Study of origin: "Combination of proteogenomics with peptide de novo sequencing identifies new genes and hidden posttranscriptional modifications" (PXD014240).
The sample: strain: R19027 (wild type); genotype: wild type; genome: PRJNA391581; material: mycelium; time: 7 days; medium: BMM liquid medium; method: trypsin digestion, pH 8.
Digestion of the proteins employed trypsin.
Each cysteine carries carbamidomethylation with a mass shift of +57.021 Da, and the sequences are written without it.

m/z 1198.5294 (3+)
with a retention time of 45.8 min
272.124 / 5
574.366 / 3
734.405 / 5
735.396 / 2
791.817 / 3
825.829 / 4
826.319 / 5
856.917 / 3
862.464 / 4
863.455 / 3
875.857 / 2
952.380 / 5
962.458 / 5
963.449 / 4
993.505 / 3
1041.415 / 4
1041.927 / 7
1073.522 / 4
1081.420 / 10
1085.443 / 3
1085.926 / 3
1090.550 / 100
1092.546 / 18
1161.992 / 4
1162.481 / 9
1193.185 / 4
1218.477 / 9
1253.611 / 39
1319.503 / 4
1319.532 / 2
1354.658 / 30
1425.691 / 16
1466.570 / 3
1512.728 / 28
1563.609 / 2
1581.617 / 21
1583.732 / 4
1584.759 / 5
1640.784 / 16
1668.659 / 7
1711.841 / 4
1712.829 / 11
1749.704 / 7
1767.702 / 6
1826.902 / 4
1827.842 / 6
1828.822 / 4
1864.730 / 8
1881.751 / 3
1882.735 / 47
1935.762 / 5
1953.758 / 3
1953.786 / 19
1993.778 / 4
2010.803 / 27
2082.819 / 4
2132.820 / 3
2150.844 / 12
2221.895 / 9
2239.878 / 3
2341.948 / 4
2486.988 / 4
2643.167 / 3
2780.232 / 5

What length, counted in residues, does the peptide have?
33 amino acid residues.

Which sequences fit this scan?
#1 [Acetyl]-SAANDDAQHEHTFDSVDAGASATYPMQCSALRK (0.99)

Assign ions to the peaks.
| m/z | ion |
|---|---|
| 272.124 | b3 |
| 574.366 | y5 |
| 734.405 | y6 |
| 825.829 | b15-H2O^2+ |
| 826.319 | b15-NH3^2+ |
| 862.464 | y7 |
| 875.857 | b16-NH3^2+ |
| 952.380 | b9 |
| 963.449 | y18^2+ |
| 993.505 | y8 |
| 1041.415 | b20^2+ |
| 1073.522 | y9-NH3 |
| 1081.420 | b10 |
| 1090.550 | y9 |
| 1161.992 | b23-H2O^2+ |
| 1162.481 | b23-NH3^2+ |
| 1218.477 | b11 |
| 1253.611 | y10 |
| 1319.532 | b12 |
| 1354.658 | y11 |
| 1425.691 | y12 |
| 1466.570 | b13 |
| 1512.728 | y13 |
| 1563.609 | b14-H2O |
| 1581.617 | b14 |
| 1640.784 | y15 |
| 1668.659 | b15 |
| 1711.841 | y16 |
| 1749.704 | b16-H2O |
| 1767.702 | b16 |
| 1864.730 | b17-H2O |
| 1882.735 | b17 |
| 1935.762 | b18-H2O |
| 1953.786 | b18 |
| 1993.778 | b19-NH3 |
| 2010.803 | b19 |
| 2150.844 | b21-H2O |
| 2221.895 | b22-H2O |
| 2239.878 | b22 |
| 2486.988 | b24-NH3 |

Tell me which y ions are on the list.
y5, y6, y7, y8, y9, y10, y11, y12, y13, y15, y16 and y18.